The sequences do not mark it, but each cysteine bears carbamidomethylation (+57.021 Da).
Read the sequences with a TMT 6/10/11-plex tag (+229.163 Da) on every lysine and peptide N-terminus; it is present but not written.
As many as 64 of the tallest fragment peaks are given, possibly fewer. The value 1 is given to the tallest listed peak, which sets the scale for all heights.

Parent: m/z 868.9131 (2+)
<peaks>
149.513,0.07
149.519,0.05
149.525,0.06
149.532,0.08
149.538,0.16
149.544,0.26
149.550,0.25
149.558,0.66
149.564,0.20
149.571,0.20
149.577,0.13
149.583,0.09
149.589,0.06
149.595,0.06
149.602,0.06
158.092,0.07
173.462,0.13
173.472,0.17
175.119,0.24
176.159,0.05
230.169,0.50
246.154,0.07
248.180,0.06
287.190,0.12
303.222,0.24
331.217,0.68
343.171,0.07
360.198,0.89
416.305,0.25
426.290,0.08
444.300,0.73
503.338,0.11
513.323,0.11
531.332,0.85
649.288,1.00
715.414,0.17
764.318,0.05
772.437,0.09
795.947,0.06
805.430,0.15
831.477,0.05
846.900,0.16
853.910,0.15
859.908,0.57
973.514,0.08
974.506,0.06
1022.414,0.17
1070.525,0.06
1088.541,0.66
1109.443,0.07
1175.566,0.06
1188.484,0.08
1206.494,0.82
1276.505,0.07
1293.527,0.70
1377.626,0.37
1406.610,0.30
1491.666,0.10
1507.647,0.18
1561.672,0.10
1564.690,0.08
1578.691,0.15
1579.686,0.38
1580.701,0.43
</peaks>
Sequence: TISPSGSNDSSDNAR (firm)
Molecular formula: C65[13C]4H114N21[15N]O30 | Theoretical neutral mass: 1735.8176 Da | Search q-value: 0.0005 | Protein: BSD domain-containing protein (CTHT_0041350, G0SA84) | Residues: 22-36 | Observed mass: 1735.812 Da
Peak annotations:
<peaks>
149.513,0.07 = ?
149.519,0.05 = ?
149.525,0.06 = ?
149.532,0.08 = ?
149.538,0.16 = ?
149.544,0.26 = ?
149.550,0.25 = ?
149.558,0.66 = ?
149.564,0.20 = ?
149.571,0.20 = ?
149.577,0.13 = ?
149.583,0.09 = ?
149.589,0.06 = ?
149.595,0.06 = ?
149.602,0.06 = ?
158.092,0.07 = y(1)-NH3
173.462,0.13 = ?
173.472,0.17 = ?
175.119,0.24 = y(1)
176.159,0.05 = ?
230.169,0.50 = tag ion
246.154,0.07 = y(2)
248.180,0.06 = ?
287.190,0.12 = ?
303.222,0.24 = a(1)
331.217,0.68 = b(1)
343.171,0.07 = y(3)-NH3
360.198,0.89 = y(3)
416.305,0.25 = a(2)
426.290,0.08 = b(2)-H2O
444.300,0.73 = b(2)
503.338,0.11 = a(3)
513.323,0.11 = b(3)-H2O
531.332,0.85 = b(3)
649.288,1.00 = y(6)
715.414,0.17 = b(5)
764.318,0.05 = y(7)
772.437,0.09 = b(6)
795.947,0.06 = ?
805.430,0.15 = ?
831.477,0.05 = ?
846.900,0.16 = ?
853.910,0.15 = ?
859.908,0.57 = precursor-H2O 2+
973.514,0.08 = b(8)
974.506,0.06 = ?
1022.414,0.17 = y(10)
1070.525,0.06 = b(9)-H2O
1088.541,0.66 = b(9)
1109.443,0.07 = y(11)
1175.566,0.06 = b(10)
1188.484,0.08 = y(12)-H2O
1206.494,0.82 = y(12)
1276.505,0.07 = y(13)-NH3
1293.527,0.70 = y(13)
1377.626,0.37 = b(12)
1406.610,0.30 = y(14)
1491.666,0.10 = b(13)
1507.647,0.18 = ?
1561.672,0.10 = ?
1564.690,0.08 = ?
1578.691,0.15 = ?
1579.686,0.38 = ?
1580.701,0.43 = ?
</peaks>

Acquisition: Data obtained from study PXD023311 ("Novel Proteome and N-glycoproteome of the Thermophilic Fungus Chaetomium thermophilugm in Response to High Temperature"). The sample derives from Thermochaetoides thermophila. Protein digestion was performed with trypsin. The peptide ions were fragmented by HCD; the mass spectrometer was Q Exactive Plus.